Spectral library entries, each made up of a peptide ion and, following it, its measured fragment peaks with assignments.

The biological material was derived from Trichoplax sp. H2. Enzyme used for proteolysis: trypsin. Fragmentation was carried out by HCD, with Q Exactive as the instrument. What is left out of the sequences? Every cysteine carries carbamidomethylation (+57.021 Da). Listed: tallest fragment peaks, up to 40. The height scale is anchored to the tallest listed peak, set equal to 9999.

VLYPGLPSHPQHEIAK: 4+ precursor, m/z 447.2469
1) 129.10:3879 [y1-H2O]
2) 130.09:1532 [y1-NH3]
3) 136.08:9999 [immonium Y]
4) 141.07:906
5) 145.10:3156
6) 147.11:2224 [y1]
7) 149.04:2060
8) 155.08:3796 [PG internal]
9) 159.09:3174
10) 169.06:1165
11) 173.09:1736
12) 173.13:1919
13) 175.12:1706
14) 185.16:6440 [a2]
15) 213.16:3908 [b2]
16) 218.15:2041 [y2]
17) 226.12:911 [PQ internal]
18) 249.16:893
19) 261.16:930
20) 268.16:1144 [PGL internal]
21) 304.14:975
22) 341.02:1515
23) 343.02:5820
24) 346.18:1022
25) 359.03:1938
26) 361.03:9770
27) 408.22:1049
28) 411.73:2275 [y7++]
29) 431.09:1811
30) 451.27:2878
31) 470.92:3200 [y13+++]
32) 480.26:1071 [y8++]
33) 521.31:923
34) 522.30:2915
35) 540.76:960
36) 572.30:3193 [y10++]
37) 657.35:1661 [y12++]
38) 708.38:3134
39) 721.43:2054
40) 822.44:2820 [y7]
How sure: secure, 99%